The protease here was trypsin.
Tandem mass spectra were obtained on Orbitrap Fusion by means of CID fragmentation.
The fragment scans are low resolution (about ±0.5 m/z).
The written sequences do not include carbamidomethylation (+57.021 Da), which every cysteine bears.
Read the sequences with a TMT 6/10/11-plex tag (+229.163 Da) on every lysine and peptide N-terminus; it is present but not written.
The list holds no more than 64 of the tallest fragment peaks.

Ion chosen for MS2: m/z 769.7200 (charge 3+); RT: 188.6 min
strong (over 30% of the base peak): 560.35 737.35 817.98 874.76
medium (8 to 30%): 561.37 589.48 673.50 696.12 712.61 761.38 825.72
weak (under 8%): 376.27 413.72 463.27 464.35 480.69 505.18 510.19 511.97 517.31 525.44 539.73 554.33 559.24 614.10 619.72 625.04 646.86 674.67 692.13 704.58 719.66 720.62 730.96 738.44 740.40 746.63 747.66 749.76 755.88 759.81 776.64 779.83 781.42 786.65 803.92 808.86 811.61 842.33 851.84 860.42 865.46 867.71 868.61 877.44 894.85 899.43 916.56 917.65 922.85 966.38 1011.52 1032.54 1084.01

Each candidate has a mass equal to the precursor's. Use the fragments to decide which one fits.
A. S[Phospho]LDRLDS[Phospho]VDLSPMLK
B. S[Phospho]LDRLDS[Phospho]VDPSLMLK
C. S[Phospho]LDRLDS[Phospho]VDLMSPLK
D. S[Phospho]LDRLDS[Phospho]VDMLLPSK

S[Phospho]LDRLDS[Phospho]VDMLLPSK (D). The b and y ion matches total 12 for A, 12 for B, 14 for C and 20 for D.

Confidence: confident
Peak identities: y1 = 376.27; y2 = 463.27; y3 = 560.35; y4 = 673.50; y5 = 786.65; y7 = 1032.54; b9++ = 696.12; b10++ = 761.38; b11++ = 817.98; b12++ = 874.76; b9-H3PO4++ = 646.86; b10-H3PO4++ = 712.61; b12-H3PO4++ = 825.72; precursor-H3PO4+++ = 737.35; y3 isotope = 561.37; y4 isotope = 674.67